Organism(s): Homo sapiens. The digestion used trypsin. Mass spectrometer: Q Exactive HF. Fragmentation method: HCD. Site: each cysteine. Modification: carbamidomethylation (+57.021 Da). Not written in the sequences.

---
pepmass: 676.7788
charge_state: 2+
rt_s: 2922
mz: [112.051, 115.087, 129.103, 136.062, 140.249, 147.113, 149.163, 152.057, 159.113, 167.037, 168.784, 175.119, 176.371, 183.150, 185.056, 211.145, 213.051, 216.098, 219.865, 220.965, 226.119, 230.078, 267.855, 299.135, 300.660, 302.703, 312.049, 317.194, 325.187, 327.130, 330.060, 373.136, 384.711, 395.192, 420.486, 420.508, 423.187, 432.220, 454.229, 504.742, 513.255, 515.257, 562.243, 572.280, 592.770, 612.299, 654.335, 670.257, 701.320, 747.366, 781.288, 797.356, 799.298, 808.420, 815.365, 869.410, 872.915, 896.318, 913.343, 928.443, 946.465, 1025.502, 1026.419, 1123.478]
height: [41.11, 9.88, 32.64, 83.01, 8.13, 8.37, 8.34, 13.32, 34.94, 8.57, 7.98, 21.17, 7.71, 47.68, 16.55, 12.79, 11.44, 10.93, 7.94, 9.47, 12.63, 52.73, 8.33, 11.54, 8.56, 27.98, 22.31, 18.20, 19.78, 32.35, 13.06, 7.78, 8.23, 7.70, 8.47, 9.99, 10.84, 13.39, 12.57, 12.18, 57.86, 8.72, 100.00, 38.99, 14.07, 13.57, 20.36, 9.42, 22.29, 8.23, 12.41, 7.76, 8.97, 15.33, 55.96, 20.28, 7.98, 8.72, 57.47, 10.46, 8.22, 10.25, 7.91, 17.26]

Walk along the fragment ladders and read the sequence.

The neutral mass calculated from the precursor m/z 676.7788 and charge 2+ is 1351.543 Da.

y ladder from the C-terminus, baseline water + proton = 19.018:
y1 175.119: +156.101 = R
y3 317.194: +142.075 = a mass that would fit A + A
y4 432.220: +115.026 = D
y 670.257: +238.037 = an open gap
y 799.298: +129.041 = E
y 913.343: +114.045 = N
y 1026.419: +113.076 = L/I
y 1123.478: +97.059 = P
The whole peptide (MH+) lies 229.07 above the last y ion, matching possibly D + N

For the b series, read from the N-terminus and start from a proton (1.007):
b2 230.078: +229.071 = possibly D + N
b3 327.130: +97.052 = P

Result: [gap 229.071]PLNE[gap 238.037]D[gap 142.075]R, incomplete where a mass is shown. Any L could be I.

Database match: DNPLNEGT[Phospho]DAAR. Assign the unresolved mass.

Gap 229.071 -> DN (229.070)
Gap 238.037 -> GT[Phospho] (238.035)
Gap 142.075 -> AA (142.074)
Peptide mass: 1351.541 Da (calculated).

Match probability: 0.99
Interpreted peaks: 175.119 -> y1 | 183.150 -> internal-PL-CO | 211.145 -> internal-PL | 213.051 -> b2-NH3 | 230.078 -> b2 | 299.135 -> a3 | 317.194 -> y3 | 325.187 -> internal-NPL | 327.130 -> b3 | 423.187 -> b4-NH3 | 432.220 -> y4 | 454.229 -> internal-PLNE | 513.255 -> y10-H3PO4++ | 515.257 -> y5-H3PO4 | 562.243 -> y10++ | 572.280 -> y6-H3PO4 | 670.257 -> y6 | 701.320 -> y7-H3PO4 | 781.288 -> y7-H2O | 799.298 -> y7 | 815.365 -> y8-H3PO4 | 896.318 -> y8-NH3 | 913.343 -> y8 | 928.443 -> y9-H3PO4 | 1025.502 -> y10-H3PO4 | 1026.419 -> y9 | 1123.478 -> y10